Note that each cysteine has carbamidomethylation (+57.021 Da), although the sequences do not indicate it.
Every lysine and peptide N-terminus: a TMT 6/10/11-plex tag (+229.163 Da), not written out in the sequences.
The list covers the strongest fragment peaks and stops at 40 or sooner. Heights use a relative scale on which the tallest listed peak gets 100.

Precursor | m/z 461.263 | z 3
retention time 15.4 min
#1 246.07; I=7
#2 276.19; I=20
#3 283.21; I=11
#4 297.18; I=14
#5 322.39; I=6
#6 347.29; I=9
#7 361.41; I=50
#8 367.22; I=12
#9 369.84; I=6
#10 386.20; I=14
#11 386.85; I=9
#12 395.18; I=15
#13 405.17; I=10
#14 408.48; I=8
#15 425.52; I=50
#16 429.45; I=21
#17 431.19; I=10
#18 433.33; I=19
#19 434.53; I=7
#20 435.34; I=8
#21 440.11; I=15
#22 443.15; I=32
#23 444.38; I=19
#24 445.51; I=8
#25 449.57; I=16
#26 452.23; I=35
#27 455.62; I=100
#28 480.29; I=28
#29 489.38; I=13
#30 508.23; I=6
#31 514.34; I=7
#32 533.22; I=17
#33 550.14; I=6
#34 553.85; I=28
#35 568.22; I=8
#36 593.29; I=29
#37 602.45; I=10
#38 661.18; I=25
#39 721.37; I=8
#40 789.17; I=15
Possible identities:
1) HILQQQETR (almost certain)
Modifications: only the fixed ones
Elemental formula: C56[13C]4H101N18[15N]O18
Share of listed intensity explained: 51%
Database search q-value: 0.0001
Protein's organism: Mus musculus
Precursor neutral mass: 1380.767 Da
Residues whose order the peaks leave open: T8-R9
Annotated peaks: 276.19 (y2), 297.18 (b3++), 361.41 (b4++), 367.22 (b1), 386.20 (y6-H2O++), 395.18 (y6++), 405.17 (y3), 425.52 (b5++), 452.23 (a2 or y7++), 480.29 (b2), 489.38 (b6++), 508.23 (y8++), 533.22 (y4), 553.85 (b7++), 593.29 (b3), 661.18 (y5), 721.37 (b4)

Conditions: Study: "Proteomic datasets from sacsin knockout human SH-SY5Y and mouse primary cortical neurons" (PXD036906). The origin of the sample is Mus musculus. Protease for the digest: trypsin. Fragmentation used: CID. Expect fragment mass errors of up to 0.5 m/z.